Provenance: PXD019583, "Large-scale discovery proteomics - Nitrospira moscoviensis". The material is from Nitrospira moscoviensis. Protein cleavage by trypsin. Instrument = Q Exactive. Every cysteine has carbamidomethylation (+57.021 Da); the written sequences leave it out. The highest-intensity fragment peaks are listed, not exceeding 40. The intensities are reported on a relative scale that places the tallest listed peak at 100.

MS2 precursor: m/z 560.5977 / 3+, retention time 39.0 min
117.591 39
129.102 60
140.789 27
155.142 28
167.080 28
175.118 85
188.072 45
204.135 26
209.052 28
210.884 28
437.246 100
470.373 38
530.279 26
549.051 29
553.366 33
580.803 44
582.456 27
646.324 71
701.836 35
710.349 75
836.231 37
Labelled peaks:
* 175.118 = y1+ +R
* 437.246 = y7++
* 530.279 = y9++ +AD
* 580.803 = y10++ +T
* 646.324 = y11++ +M
* 710.349 = y12++ +Q
* 701.836 = y12-NH3++
ID: MEQMTADIAQETRR
Match probability: 0.90
Mods: none
Calculated monoisotopic mass: 1678.7767 Da
Explained intensity: 48%
Organism: Nitrospira moscoviensis